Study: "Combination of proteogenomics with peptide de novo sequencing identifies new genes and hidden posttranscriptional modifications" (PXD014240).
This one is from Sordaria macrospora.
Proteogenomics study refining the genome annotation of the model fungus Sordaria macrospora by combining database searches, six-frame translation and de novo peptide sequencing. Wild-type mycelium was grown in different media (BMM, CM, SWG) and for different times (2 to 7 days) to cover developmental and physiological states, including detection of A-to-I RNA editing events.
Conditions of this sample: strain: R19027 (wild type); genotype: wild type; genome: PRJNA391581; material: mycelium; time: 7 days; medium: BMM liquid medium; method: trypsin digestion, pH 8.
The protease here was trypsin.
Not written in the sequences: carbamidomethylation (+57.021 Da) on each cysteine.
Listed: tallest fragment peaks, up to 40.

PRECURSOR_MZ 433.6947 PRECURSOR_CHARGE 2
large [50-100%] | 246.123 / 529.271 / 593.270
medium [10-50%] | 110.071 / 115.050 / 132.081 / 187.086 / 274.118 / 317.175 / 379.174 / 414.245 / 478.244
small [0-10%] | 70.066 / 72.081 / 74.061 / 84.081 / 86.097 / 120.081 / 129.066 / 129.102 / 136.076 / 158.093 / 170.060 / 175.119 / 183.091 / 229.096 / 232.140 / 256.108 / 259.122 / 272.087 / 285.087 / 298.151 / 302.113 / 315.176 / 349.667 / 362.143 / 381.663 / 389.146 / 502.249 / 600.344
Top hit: SWDVM[+15.9949]GR
Match confidence: 99%
PTMs: oxidation on M5; Formula: C36H55N11O12S; Error: -0.5 ppm; Intensity explained: 66%; Bond coverage: 5 of 6; Organism: Sordaria macrospora; Observed mass: 865.375 Da; Order not shown by the fragments: S1-W2
Labelled peaks: y1 +R 175.119, y2 +G 232.140, y3 +M[+15.9949] 379.174, y4 +V 478.244, y5 +D 593.270, b2 +SW 274.118, b3 +D 389.146, y1-NH3 158.093, y3-CH4SO 315.176, y4-CH4SO 414.245, y5-CH4SO 529.271, y6-NH3++ 381.663, b2-H2O 256.108, a2 246.123, int. WD 302.113, imm(V) 72.081